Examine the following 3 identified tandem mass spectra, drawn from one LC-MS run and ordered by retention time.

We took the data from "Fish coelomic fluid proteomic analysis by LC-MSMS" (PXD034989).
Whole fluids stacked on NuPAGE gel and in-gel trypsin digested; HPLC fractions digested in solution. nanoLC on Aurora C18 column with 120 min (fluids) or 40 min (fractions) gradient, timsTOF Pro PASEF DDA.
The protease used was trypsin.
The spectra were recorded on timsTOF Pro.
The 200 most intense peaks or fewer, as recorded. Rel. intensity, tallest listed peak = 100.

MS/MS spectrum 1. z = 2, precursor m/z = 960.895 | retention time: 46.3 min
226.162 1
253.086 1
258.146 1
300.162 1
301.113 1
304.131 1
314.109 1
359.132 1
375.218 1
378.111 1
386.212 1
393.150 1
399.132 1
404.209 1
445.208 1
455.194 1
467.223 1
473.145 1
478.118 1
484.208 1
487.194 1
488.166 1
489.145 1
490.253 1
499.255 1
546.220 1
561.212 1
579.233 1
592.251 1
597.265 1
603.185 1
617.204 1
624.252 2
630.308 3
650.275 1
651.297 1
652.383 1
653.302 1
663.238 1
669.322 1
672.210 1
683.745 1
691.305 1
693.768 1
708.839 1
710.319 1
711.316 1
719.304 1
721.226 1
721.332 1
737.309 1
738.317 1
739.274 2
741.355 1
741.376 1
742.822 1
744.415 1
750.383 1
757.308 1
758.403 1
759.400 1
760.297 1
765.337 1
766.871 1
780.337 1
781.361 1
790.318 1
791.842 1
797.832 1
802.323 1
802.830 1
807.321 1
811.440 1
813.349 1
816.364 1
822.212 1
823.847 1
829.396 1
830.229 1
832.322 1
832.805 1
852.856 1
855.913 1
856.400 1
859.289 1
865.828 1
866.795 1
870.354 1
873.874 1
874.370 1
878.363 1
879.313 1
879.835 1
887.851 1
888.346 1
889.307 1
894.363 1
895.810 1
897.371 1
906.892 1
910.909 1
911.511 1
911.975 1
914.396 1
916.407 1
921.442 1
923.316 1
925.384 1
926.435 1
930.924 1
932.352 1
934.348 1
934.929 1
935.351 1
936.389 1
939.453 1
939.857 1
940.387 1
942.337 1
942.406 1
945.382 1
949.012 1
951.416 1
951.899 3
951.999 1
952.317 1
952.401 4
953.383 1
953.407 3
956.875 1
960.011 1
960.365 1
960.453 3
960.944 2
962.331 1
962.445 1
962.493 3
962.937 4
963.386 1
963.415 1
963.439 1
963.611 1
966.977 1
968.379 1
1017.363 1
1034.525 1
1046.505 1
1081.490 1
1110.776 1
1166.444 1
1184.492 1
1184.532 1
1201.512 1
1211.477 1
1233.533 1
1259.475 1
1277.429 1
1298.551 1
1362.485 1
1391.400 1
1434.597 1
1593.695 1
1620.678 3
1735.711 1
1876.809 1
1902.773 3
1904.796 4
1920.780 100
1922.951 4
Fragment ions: b3 301.113; b4 487.194; y4 490.253; b5 624.252; y5 650.275; y6-18 719.304; y6 737.309; b6 739.274; y13-17(2+) 802.323; y13-17(2+) iso1 802.830; b15(2+) 887.851; b8-17 936.389; p-18(2+) 951.899; p-18(2+) iso1 952.401; y8 968.379; y12 1434.597; y13 1620.678; y14 1735.711; p 1920.780
Best match: GQDWHDTLC[Carbamidomethyl]ASC[Carbamidomethyl]DDLK (high, 90%)
Mods: carbamidomethylation on C9 and carbamidomethylation on C12
Cleavages seen: 10 of 15
Residues whose order the peaks leave open: G1-Q2, T7-L8, C9-A10, D13-L15

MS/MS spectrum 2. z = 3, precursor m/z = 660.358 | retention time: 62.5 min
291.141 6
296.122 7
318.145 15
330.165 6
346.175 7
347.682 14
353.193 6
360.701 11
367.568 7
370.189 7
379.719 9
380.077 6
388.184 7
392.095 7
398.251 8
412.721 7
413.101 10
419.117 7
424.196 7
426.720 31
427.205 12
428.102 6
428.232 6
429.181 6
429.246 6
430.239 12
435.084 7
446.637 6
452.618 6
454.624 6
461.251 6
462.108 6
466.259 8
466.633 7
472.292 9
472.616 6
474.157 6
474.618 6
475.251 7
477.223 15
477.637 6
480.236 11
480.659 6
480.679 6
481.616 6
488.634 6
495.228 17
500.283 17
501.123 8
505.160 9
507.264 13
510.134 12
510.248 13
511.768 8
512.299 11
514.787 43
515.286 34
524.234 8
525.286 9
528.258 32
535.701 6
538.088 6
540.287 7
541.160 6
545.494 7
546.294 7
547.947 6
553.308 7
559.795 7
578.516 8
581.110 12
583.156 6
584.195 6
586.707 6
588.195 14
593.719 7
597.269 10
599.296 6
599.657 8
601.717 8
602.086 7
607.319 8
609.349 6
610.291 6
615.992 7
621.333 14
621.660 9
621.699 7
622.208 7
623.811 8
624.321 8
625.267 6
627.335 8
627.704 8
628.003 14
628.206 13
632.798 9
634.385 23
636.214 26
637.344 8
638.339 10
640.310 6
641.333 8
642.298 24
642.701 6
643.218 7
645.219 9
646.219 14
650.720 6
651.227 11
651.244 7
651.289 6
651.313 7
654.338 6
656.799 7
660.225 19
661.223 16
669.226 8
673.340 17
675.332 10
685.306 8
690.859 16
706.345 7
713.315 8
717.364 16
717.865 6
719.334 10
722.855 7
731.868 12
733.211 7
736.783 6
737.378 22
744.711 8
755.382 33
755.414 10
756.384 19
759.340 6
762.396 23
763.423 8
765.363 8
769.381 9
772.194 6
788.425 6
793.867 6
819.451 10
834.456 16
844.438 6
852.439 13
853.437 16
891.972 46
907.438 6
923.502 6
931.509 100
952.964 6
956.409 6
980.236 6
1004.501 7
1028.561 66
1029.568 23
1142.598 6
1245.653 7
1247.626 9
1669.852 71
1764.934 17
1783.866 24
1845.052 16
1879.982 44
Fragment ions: internal ELS 330.165; internal AHTN 424.196; internal PLFA 429.246; y9(2+) 466.259; internal PLFAA 500.283; y10(2+) 514.787; y10(2+) iso1 515.286; y18(3+) 627.335; internal PLFAAH 637.344; y13(2+) 690.859; y7 763.423; b8-18 819.451; y8 834.456; y17(2+) 891.972; y9 931.509; y10 1028.561; y10 iso1 1029.568; y11 1142.598; y16 1669.852; y17-18 1764.934; y18 1879.982
Best match: VPLFAAHTNPPAELSSSLK (very high, 99%)
Mods: none
Cleavages seen: 9 of 18
Residues whose order the peaks leave open: F4-A6, H7-T8, E13-K19

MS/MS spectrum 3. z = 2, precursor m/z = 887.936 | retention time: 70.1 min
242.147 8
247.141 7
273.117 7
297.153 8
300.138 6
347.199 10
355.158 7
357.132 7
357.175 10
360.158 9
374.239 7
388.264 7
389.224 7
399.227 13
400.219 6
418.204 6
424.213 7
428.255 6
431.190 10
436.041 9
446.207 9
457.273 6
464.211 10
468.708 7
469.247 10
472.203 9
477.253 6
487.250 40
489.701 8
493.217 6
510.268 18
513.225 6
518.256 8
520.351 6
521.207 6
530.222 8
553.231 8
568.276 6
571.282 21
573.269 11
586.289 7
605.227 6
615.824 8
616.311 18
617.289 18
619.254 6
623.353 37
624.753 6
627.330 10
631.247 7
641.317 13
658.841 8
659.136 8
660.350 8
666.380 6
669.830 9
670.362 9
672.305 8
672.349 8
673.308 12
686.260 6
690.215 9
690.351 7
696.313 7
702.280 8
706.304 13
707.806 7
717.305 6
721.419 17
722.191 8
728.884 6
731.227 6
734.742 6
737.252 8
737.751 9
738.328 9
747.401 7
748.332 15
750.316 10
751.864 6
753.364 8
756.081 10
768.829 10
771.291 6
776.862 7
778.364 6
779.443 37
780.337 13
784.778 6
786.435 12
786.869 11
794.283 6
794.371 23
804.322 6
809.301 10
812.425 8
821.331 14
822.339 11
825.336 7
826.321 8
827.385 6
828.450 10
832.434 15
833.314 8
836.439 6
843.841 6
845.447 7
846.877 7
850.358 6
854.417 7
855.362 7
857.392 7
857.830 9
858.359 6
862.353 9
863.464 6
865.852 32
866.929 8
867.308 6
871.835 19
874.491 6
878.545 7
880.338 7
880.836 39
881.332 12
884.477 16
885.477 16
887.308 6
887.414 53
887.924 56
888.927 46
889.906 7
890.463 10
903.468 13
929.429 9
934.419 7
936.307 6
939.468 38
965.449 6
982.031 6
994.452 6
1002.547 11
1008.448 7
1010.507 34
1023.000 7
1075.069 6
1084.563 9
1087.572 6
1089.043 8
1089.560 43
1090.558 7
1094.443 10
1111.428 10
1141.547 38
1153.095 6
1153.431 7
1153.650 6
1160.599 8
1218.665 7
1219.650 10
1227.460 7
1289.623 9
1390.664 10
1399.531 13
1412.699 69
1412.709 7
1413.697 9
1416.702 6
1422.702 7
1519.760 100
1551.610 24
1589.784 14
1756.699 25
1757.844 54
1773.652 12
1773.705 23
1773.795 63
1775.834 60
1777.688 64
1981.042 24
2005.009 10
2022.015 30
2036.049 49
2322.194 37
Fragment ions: y3 347.199; b5-18 469.247; b5 487.250; y4 510.268; y10(2+) 571.282; b6-18 616.311; b6-17 617.289; y5 623.353; b7-17 748.332; y7 779.443; y14-17(2+) 794.371; y8 939.468; y9 1010.507; y10 1141.547
Best match: AVTNTFMAC[Carbamidomethyl]GVLYATR (very high, 99%)
Mods: carbamidomethylation on C9
Cleavages seen: 8 of 15
Residues whose order the peaks leave open: A1-T5, G10-V11, A14-R16